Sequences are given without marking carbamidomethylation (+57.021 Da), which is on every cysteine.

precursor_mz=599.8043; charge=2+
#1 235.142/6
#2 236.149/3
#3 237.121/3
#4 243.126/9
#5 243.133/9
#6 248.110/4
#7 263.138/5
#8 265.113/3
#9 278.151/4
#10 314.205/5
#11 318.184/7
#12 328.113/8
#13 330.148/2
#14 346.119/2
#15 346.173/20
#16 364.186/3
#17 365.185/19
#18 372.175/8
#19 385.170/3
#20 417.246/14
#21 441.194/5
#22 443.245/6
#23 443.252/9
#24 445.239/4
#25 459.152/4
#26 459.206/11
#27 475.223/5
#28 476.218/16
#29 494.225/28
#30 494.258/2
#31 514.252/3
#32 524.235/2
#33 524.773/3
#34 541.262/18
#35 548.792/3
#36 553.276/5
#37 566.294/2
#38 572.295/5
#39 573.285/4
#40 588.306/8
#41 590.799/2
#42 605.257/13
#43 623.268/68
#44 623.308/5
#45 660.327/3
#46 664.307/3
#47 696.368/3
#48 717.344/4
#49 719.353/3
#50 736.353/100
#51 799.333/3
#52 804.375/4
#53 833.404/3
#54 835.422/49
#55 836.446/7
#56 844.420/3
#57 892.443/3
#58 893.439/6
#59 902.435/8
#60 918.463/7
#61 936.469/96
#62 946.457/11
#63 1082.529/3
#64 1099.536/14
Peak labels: 278.151 -> y2, 365.185 -> y3, 494.225 -> y4, 623.268 -> y5, 736.353 -> y6, 835.422 -> y7, 936.469 -> y8, 1099.536 -> y9, 263.138 -> b2, 364.186 -> b3, 476.218 -> y4-H2O, 605.257 -> y5-H2O, 918.463 -> y8-H2O, 541.262 -> y9-H2O 2+, 346.173 -> b3-H2O, 445.239 -> b4-H2O, 235.142 -> a2, 590.799 -> p-H2O 2+, 243.133 -> IE internal, 314.205 -> TVI internal, 372.175 -> IEE internal, 443.252 -> TVIE internal, 459.206 -> IEES internal
Ranking:
1. VYTVIEESMK (0.99)
Modifications: none
Molecular formula: C53H87N11O18S
Mass error: -0.9 ppm
Matched intensity: 74%
Backbone bonds with an ion: 8 of 9
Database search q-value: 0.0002
Observed mass: 1197.594 Da
Order taken from the database: M9-K10

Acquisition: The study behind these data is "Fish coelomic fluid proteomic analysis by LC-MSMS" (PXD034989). The protein sample was treated with trypsin for digestion. MS instrument: timsTOF Pro.